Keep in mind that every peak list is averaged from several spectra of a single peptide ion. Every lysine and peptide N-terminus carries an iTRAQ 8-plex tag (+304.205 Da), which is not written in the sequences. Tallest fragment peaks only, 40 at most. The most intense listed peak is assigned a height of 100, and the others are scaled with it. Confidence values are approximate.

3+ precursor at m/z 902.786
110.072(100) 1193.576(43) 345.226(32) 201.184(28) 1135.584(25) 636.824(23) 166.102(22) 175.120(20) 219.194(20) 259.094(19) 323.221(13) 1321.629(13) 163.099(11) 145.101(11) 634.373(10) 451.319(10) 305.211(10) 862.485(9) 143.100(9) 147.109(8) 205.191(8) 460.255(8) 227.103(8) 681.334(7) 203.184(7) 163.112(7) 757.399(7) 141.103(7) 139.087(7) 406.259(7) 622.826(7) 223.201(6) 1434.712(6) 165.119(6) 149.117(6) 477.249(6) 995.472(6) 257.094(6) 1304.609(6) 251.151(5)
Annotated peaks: y1 +R (175.12), y6 (681.33), y8 +WQ (995.47), y10 +PT (1193.58), y11 +Q (1321.63), y12 +L (1434.71), b1 +T (406.26), b3 +ID (634.37), b5 +LD (862.49), b8 +SGE (1135.58), b9²⁺ +H (636.82), b11²⁺ +LQ (757.40), y11-NH3 (1304.61), internal-HL (251.15), immonium H (110.07), tag ion (305.21)
First choice: TIDLDSGEHLQPTWQGYGQTR, almost certain
Calculated monoisotopic mass: 2705.3352 Da; Bond coverage: 10 of 20; Source protein: Glutathione S-transferase YfcF (yfcF, P77544); Location: 37-57; Organism: Escherichia coli; Order not shown by the fragments: I2-D3, L4-D5, S6-E8, P12-T13, W14-Q15, G16-T20

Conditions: Taxon: Escherichia coli. Method used for fragmentation: HCD.